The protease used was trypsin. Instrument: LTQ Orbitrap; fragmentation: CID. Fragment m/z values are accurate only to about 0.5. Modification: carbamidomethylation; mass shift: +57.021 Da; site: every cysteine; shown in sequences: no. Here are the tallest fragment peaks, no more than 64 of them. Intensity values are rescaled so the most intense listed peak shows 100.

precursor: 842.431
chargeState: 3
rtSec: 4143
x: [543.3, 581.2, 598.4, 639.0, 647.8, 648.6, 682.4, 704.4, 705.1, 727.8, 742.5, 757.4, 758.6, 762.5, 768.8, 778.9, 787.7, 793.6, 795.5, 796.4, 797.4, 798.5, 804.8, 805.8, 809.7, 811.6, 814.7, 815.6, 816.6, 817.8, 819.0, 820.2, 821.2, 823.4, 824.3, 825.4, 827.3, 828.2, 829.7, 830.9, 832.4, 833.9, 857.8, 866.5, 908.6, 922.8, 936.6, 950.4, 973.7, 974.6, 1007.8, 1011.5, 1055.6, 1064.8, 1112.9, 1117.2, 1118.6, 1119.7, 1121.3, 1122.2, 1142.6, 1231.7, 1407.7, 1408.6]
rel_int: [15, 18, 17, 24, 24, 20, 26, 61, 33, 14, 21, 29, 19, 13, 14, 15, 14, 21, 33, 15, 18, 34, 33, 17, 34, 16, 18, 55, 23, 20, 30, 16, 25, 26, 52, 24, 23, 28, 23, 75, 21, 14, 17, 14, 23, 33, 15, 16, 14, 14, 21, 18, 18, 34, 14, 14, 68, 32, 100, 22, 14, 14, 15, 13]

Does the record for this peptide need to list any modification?
No reportable modification.

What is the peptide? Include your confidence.
FHLNDLACHSVLPLLLTSSHHN
Conf.: very high

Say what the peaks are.
581.2 y5; 682.4 y6; 795.5 y7; 908.6 y8; 1118.6 y10; 1231.7 y11; 950.4 y17^2+; 1064.8 y19^2+; 1121.3 y20^2+; 811.6 b7; 598.4 b10^2+; 647.8 b11^2+; 1407.7 b12; 704.4 b12^2+; 809.7 b14^2+; 922.8 b16^2+; 798.5 b21^3+; 793.6 y21^3+ or b7-18; 1007.8 y18^2+ or b18-18^2+; 796.4 y7 13C; 1119.7 y10 13C; 1408.6 b12 13C

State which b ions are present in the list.
b7, b10, b11, b12, b14, b16 and b21.

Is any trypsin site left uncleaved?
No missed cleavages.

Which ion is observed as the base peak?
What appears at m/z 1121.3 is y20^2+, namely the last 20 residues (LNDLACHSVLPLLLTSSHHN), charge 2+.